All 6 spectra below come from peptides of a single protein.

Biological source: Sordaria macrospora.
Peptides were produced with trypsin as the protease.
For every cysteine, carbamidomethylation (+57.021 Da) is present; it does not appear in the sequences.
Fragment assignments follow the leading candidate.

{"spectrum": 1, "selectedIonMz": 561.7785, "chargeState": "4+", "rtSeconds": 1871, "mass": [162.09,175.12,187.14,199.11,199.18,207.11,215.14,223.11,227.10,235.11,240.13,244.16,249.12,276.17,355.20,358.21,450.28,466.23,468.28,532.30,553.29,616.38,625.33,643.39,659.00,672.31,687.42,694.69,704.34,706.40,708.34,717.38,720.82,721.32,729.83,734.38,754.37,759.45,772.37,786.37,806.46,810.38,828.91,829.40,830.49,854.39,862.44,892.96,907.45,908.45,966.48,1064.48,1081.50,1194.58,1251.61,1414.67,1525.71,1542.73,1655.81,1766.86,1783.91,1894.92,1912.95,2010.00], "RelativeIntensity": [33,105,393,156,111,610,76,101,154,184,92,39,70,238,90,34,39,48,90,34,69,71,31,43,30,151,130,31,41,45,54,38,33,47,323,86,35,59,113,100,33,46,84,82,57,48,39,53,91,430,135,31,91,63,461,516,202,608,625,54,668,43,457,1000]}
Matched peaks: 175.12 y_1 +R, 276.17 y_2 +T, 810.38 y_6, 966.48 y_7 +R, 1081.50 y_8 +D, 1194.58 y_9 +I, 1251.61 y_10 +G, 1414.67 y_11 +Y, 1542.73 y_12 +Q, 1655.81 y_13 +I, 1783.91 y_14 +K, 1912.95 y_15 +E, 2010.00 y_16 +P, 235.11 b_2 +YA, 1064.48 y_8-NH3, 1525.71 y_12-NH3, 207.11 a_2, 199.11 internal PE-CO, 227.10 internal PE, 355.20 internal PEK, 468.28 internal PEKI
Peptide call: YAPEKIQYGIDRYQNETR
ID confidence: good
Not ruled out: none close

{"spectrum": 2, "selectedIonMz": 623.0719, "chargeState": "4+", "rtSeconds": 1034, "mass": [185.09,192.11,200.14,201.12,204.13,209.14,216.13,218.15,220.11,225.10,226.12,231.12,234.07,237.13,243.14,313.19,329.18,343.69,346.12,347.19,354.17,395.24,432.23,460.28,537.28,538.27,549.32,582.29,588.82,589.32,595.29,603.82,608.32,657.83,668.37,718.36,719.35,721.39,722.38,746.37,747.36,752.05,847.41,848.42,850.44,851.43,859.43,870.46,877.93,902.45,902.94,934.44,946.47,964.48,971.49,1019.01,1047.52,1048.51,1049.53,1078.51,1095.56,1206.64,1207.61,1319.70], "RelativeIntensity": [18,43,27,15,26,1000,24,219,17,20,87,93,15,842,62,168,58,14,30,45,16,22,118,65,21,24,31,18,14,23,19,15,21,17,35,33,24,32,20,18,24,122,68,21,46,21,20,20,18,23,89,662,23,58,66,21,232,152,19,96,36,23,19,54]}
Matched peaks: 218.15 y_2 +AK, 347.19 y_3 +E, 460.28 y_4 +L, 589.32 y_5 +E, 718.36 y_6 +E, 847.41 y_7 +E, 934.44 y_8 +S, 1047.52 y_9 +L, 902.45 y_16^2, 237.13 b_2 +HV, 549.32 b_5 +PSK, 343.69 b_6^2 +H, 657.83 b_12^2, 200.14 y_2-H2O, 201.12 y_2-NH3, 329.18 y_3-H2O, 668.37 b_6-H2O, 209.14 a_2, 185.09 internal PS, 216.13 internal SK, 225.10 internal HS, 243.14 internal LE, 313.19 internal PSK, 346.12 internal SEE, 537.28 internal PSKHS, 608.32 internal PSKHSA
Peptide call: HVPSKHSALENNKLSEEELEAK
ID confidence: firm
Not ruled out: none close

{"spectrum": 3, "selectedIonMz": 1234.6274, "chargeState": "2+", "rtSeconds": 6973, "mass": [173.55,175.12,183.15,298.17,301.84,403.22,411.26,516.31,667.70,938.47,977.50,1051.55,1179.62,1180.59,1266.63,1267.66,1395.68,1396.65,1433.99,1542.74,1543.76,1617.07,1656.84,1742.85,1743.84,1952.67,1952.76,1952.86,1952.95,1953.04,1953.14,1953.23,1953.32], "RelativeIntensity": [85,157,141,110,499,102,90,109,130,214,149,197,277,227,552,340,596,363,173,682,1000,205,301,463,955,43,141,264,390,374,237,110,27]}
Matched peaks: 175.12 y_1 +R, 403.22 y_3 +VE, 516.31 y_4 +L, 938.47 y_7 +MQY, 1051.55 y_8 +I, 1179.62 y_10 +GA, 1266.63 y_11 +S, 1395.68 y_12 +E, 1542.74 y_13 +F, 1742.85 y_15 +SL, 1953.04 y_17 +PI, 1952.95 b_18, 298.17 internal PIS, 1743.84 y_15 13C
Peptide call: LEDGTPISLFESGAIMQYLVER
ID confidence: firm
Not ruled out: none close

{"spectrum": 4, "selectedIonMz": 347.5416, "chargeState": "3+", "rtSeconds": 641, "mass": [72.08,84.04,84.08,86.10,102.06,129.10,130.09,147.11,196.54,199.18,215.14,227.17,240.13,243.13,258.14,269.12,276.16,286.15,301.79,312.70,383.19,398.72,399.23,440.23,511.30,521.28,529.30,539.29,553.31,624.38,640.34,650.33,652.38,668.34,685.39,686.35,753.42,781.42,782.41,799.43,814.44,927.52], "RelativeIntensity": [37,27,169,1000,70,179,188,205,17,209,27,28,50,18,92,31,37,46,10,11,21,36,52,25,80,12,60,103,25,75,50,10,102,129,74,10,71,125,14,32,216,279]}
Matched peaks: 147.11 y_1 +K, 276.16 y_2 +E, 529.30 y_5 +PGV, 814.44 y_7 +ER, 927.52 y_8 +L, 227.17 b_2 +LL, 129.10 y_1-H2O, 130.09 y_1-NH3, 258.14 y_2-H2O, 398.72 y_7-H2O^2, 199.18 a_2, 215.14 internal LE-CO, 243.13 internal LE, 286.15 internal ER, 383.19 internal PGVE, 399.23 internal LER, 440.23 internal ERPG, 72.08 imm(V), 84.04 imm(E-H2O), 84.08 imm(K-NH3), 86.10 imm(L/I), 102.06 imm(E)
Peptide call: LLERPGVEK
ID confidence: firm
Not ruled out: none close

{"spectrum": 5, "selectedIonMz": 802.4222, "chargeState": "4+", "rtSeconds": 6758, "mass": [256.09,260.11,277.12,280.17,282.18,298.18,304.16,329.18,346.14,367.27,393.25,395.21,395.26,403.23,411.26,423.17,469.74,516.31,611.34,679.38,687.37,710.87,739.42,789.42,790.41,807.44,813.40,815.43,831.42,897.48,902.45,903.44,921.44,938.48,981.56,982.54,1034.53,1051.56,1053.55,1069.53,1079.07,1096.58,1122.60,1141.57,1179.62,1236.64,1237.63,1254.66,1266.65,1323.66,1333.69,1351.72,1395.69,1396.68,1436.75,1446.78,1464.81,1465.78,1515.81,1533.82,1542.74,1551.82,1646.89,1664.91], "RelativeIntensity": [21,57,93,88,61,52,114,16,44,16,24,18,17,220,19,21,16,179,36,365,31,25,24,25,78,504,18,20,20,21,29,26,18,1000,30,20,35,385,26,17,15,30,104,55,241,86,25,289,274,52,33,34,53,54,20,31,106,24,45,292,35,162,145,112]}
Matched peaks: 304.16 y_2 +ER, 403.23 y_3 +V, 516.31 y_4 +L, 679.38 y_5 +Y, 807.44 y_6 +Q, 938.48 y_7 +M, 469.74 y_7^2, 1051.56 y_8 +I, 1122.60 y_9 +A, 1179.62 y_10 +G, 1266.65 y_11 +S, 1395.69 y_12 +E, 282.18 b_3 +IPA, 395.26 b_4 +L, 611.34 b_6 +TD, 981.56 b_9 +KLE, 1254.66 b_12 +DGT, 1351.72 b_13 +P, 1464.81 b_14 +I, 1551.82 b_15 +S, 1664.91 b_16 +L, 789.42 y_6-H2O, 790.41 y_6-NH3, 395.21 y_6-H2O^2, 921.44 y_7-NH3, 1034.53 y_8-NH3, 1236.64 b_12-H2O, 1237.63 b_12-NH3, 1333.69 b_13-H2O, 1446.78 b_14-H2O, 1533.82 b_15-H2O, 1646.89 b_16-H2O, 897.48 b_17-H2O^2, 367.27 a_4, 260.11 internal MQ, 277.12 internal FE, 280.17 internal PIS-H2O, 298.18 internal PIS, 329.18 internal SGAI, 411.26 internal PISL, 423.17 internal MQY, 687.37 internal PISLFE
Peptide call: IPALTDKLEDGTPISLFESGAIMQYLVER
ID confidence: firm
Not ruled out: none close

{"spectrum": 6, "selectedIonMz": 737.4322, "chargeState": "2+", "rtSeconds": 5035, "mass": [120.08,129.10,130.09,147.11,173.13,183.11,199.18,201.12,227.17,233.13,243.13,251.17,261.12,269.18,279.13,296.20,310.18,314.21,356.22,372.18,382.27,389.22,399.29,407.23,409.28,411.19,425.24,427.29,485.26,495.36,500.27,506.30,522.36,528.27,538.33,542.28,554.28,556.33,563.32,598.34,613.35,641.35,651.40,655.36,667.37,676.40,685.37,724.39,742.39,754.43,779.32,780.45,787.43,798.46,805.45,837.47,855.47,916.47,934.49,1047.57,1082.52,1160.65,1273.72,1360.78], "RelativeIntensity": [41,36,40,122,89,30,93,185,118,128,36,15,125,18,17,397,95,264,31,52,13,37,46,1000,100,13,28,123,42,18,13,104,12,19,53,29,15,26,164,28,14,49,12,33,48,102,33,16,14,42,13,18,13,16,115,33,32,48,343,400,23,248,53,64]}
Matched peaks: 147.11 y_1 +K, 310.18 y_2 +Y, 407.23 y_3 +P, 506.30 y_4 +V, 563.32 y_5 +G, 676.40 y_6 +L, 805.45 y_7 +E, 934.49 y_8 +E, 1047.57 y_9 +L, 1160.65 y_10 +L, 1273.72 y_11 +I, 1360.78 y_12 +S, 201.12 b_2 +IS, 314.21 b_3 +I, 427.29 b_4 +L, 798.46 b_7 +LEE, 129.10 y_1-H2O, 130.09 y_1-NH3, 389.22 y_3-H2O, 787.43 y_7-H2O, 916.47 y_8-H2O, 183.11 b_2-H2O, 296.20 b_3-H2O, 409.28 b_4-H2O, 522.36 b_5-H2O, 651.40 b_6-H2O, 780.45 b_7-H2O, 173.13 a_2, 399.29 a_4, 199.18 internal IL-CO, 227.17 internal IL, 233.13 internal PY-CO, 243.13 internal LE, 261.12 internal PY, 356.22 internal LLE, 372.18 internal LEE, 485.26 internal LLEE
Peptide call: ISILLEELGVPYK
ID confidence: firm
Not ruled out: none close

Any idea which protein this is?
Glutathione S-transferase (SMACR_04477, A0A8S9A1Q6).

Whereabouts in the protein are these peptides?
ISILLEELGVPYK (21-33), IPALTDKLEDGTPISLFESGAIMQYLVER (58-86), LEDGTPISLFESGAIMQYLVER (65-86), YAPEKIQYGIDRYQNETR (129-146), LLERPGVEK (205-213), HVPSKHSALENNKLSEEELEAK (216-237).

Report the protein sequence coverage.
The sequence coverage is 91 of 255 residues, equal to 36%.